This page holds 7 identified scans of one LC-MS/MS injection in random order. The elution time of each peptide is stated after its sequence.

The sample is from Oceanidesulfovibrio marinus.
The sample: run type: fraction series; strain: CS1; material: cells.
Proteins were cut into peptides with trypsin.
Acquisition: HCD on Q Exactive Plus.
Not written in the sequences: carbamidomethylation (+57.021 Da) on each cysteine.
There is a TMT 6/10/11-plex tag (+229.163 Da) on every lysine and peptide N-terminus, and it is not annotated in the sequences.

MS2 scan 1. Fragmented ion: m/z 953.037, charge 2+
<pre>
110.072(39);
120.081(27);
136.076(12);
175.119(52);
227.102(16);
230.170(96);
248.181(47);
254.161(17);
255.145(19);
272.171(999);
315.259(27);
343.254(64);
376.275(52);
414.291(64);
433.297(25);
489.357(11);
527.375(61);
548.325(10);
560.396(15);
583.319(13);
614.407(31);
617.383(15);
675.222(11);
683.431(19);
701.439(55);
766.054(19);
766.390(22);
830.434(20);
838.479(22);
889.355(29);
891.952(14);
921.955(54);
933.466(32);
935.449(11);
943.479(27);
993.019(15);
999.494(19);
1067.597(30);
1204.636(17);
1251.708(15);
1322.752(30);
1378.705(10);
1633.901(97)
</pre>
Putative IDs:
1. IAISSPGPDLAAPVDPR - near certain, 99%
Peaks accounted for:
y1: 175.119
cleaved tag: 230.170
y2-H2O: 254.161
y2-NH3: 255.145
y2: 272.171
a1: 315.259
b1: 343.254
b2: 414.291
b3: 527.375
y5: 583.319
b4: 614.407
b5-H2O: 683.431
b5: 701.439
y8: 838.479
b9: 1067.597
y12: 1204.636
b11: 1251.708
b12: 1322.752
y14: 1378.705
b15: 1633.901
Recorded at 42.7 min

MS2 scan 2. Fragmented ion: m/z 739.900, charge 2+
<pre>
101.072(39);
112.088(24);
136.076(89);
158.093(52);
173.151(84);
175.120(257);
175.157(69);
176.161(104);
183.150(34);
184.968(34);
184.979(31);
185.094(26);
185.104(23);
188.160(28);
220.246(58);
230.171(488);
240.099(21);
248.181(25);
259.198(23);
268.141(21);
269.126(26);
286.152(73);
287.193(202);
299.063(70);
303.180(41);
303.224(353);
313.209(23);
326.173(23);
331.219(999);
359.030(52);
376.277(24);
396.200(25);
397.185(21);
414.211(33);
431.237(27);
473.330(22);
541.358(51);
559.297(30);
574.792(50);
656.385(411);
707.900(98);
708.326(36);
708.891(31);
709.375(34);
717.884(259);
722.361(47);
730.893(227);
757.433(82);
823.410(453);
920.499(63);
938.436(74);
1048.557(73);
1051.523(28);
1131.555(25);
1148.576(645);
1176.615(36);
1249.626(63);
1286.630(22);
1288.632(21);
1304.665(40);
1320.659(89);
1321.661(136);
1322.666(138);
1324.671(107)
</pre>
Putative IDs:
1. TPLDTYQQQR - very likely, 90%
Peaks accounted for:
immonium Q: 101.072
immonium R-NH3: 112.088
immonium Y: 136.076
y1-NH3: 158.093
y1: 175.120
cleaved tag: 230.171
y2-NH3: 286.152
y2: 303.180
a1: 303.224
PLD internal: 326.173
b1: 331.219
y3-NH3: 414.211
y3: 431.237
b3: 541.358
y4: 559.297
y9(2+): 574.792
b4: 656.385
y5: 722.361
parent-H2O(2+): 730.893
b5: 757.433
y6: 823.410
b6: 920.499
y7: 938.436
b7: 1048.557
y8: 1051.523
y9-NH3: 1131.555
y9: 1148.576
b8: 1176.615
b9: 1304.665
Recorded at 20.5 min

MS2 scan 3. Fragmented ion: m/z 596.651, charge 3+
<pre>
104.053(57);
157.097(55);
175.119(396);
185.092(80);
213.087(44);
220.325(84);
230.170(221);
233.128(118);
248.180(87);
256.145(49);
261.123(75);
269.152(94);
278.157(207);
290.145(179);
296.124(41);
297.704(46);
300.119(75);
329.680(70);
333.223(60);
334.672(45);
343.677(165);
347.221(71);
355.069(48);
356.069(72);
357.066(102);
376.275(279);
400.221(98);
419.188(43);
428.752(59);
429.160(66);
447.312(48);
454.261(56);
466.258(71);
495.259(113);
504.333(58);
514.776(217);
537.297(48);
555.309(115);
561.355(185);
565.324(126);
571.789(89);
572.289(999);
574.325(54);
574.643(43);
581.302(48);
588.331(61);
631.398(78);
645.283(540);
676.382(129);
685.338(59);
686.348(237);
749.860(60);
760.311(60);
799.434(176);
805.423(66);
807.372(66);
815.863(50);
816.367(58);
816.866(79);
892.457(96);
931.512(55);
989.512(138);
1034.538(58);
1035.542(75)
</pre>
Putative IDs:
1. SHTMLPSEDGQK - near certain, 99%
Peaks accounted for:
immonium M: 104.053
cleaved tag: 230.170
b3-H2O(2+): 269.152
b3(2+): 278.157
b4-H2O(2+): 334.672
b4(2+): 343.677
y1: 376.275
b5(2+): 400.221
PSED internal: 429.160
b2: 454.261
y7(2+): 495.259
y2: 504.333
b3-H2O: 537.297
b3: 555.309
y3: 561.355
y4: 676.382
b4: 686.348
b5: 799.434
y5: 805.423
y6: 892.457
y7: 989.512
Recorded at 18.6 min

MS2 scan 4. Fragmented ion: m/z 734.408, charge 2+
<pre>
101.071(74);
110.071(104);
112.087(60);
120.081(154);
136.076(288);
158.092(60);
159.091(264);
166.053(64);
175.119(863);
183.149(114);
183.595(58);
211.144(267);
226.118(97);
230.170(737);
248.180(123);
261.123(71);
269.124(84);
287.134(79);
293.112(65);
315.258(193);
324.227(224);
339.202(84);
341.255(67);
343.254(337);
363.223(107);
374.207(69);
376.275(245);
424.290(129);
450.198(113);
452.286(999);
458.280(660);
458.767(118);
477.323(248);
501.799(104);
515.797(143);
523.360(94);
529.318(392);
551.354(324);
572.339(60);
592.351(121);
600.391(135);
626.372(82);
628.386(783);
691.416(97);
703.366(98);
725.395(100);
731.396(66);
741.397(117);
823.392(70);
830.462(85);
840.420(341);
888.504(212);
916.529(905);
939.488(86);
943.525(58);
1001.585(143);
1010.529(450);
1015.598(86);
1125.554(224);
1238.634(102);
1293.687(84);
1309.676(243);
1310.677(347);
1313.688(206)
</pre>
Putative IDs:
1. LDAVPYLYER - near certain, 99%
Peaks accounted for:
immonium R-NH3: 112.087
immonium Y: 136.076
y1-NH3: 158.092
y1: 175.119
cleaved tag: 230.170
PY internal: 261.123
y2-NH3: 287.134
YE internal: 293.112
a1: 315.258
b1: 343.254
PYL internal: 374.207
y3-NH3: 450.198
b2: 458.280
b3: 529.318
a4: 600.391
b4: 628.386
parent-H2O(2+): 725.395
y6-NH3: 823.392
y6: 840.420
b6: 888.504
y7: 939.488
b7: 1001.585
y8: 1010.529
y9: 1125.554
b9: 1293.687
Recorded at 43.8 min

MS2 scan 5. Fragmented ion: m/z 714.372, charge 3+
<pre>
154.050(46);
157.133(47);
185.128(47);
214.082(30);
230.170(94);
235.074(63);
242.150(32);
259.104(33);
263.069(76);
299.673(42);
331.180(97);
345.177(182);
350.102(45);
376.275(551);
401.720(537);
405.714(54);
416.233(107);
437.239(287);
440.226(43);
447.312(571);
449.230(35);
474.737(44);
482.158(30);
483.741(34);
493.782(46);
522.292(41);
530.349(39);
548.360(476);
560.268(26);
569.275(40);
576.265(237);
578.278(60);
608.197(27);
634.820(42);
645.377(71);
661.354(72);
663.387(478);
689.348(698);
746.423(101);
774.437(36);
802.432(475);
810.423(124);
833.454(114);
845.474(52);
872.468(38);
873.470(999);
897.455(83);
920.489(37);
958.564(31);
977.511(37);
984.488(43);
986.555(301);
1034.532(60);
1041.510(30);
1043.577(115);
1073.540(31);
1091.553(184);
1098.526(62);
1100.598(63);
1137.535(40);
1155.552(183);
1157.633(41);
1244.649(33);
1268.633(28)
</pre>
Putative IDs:
1. ADCILAIGGGSSM[Oxidation]DTAK - near certain, 99%
Peaks accounted for:
LA-CO internal: 157.133
LA internal: 185.128
cleaved tag: 230.170
SM[Oxidation] internal: 235.074
AIG internal: 242.150
GGGS internal: 259.104
M[Oxidation]D internal: 263.069
SM[Oxidation]D internal: 350.102
y1: 376.275
y5(2+): 405.714
b2: 416.233
y6-H2O(2+): 440.226
y2: 447.312
y6(2+): 449.230
y7-H2O(2+): 483.741
y3-H2O: 530.349
y3: 548.360
y10-H2O(2+): 569.275
b3: 576.265
y10(2+): 578.278
y11(2+): 634.820
y4-H2O: 645.377
a4: 661.354
y4: 663.387
b4: 689.348
y5-CH4SO: 746.423
a5: 774.437
b5: 802.432
y5: 810.423
y6-CH4SO: 833.454
a6: 845.474
b6: 873.470
y6: 897.455
y7-CH4SO: 920.489
a7: 958.564
y8-CH4SO: 977.511
y7: 984.488
b7: 986.555
y9-CH4SO: 1034.532
y8: 1041.510
b8: 1043.577
y10-CH4SO: 1091.553
y9: 1098.526
b9: 1100.598
y10-H2O: 1137.535
y10: 1155.552
b11: 1244.649
y11: 1268.633
Recorded at 37.9 min

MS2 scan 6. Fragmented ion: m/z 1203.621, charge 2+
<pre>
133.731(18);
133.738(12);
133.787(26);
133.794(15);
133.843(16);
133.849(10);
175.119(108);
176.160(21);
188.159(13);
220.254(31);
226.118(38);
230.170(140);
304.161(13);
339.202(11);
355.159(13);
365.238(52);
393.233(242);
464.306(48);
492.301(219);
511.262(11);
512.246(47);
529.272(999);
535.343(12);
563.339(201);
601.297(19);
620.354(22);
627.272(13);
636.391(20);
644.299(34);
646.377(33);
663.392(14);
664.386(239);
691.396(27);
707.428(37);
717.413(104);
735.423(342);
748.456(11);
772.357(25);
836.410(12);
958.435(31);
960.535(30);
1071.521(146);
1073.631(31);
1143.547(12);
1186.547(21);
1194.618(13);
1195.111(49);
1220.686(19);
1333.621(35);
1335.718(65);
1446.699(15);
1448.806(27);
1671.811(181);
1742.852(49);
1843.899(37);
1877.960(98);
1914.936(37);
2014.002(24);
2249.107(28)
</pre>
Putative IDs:
1. YVATAPQIFDLWQDPQER - near certain, 99%
Peaks accounted for:
y1: 175.119
PQ internal: 226.118
cleaved tag: 230.170
y2: 304.161
PQI internal: 339.202
PQE internal: 355.159
a1: 365.238
b1: 393.233
a2: 464.306
b2: 492.301
y4-H2O: 511.262
y4-NH3: 512.246
y4: 529.272
a3: 535.343
b3: 563.339
PQIFD internal: 601.297
y5-NH3: 627.272
a4: 636.391
y5: 644.299
b4-H2O: 646.377
b4: 664.386
a5: 707.428
b5-H2O: 717.413
b5: 735.423
y6: 772.357
y13(2+): 836.410
y7: 958.435
b7: 960.535
y8: 1071.521
y9: 1186.547
parent-H2O(2+): 1194.618
parent-NH3(2+): 1195.111
b9: 1220.686
y10: 1333.621
b10: 1335.718
y11: 1446.699
b11: 1448.806
y13: 1671.811
y14: 1742.852
y15: 1843.899
b14: 1877.960
y16: 1914.936
y17: 2014.002
Recorded at 55.6 min

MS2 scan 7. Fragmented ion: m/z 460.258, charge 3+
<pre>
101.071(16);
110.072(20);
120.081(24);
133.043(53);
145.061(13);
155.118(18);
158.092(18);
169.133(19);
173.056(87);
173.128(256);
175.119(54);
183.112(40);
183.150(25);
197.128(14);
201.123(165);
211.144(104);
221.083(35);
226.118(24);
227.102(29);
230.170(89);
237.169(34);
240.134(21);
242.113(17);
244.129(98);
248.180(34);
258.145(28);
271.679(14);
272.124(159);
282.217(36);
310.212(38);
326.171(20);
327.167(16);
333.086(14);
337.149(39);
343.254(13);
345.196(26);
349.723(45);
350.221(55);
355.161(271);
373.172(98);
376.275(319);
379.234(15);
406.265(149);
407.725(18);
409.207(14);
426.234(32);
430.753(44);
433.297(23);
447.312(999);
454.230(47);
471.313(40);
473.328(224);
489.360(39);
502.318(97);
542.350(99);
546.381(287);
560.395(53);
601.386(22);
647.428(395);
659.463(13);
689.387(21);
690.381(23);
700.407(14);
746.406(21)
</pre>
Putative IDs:
1. LQAM[Oxidation]GCPK - near certain, 99%
Peaks accounted for:
immonium Q: 101.071
immonium C(cam): 133.043
cleaved tag: 230.170
y2(2+): 237.169
b1: 343.254
y1: 376.275
b2: 471.313
y2: 473.328
b3: 542.350
b4: 689.387
y4: 690.381
b5: 746.406
Recorded at 19.4 min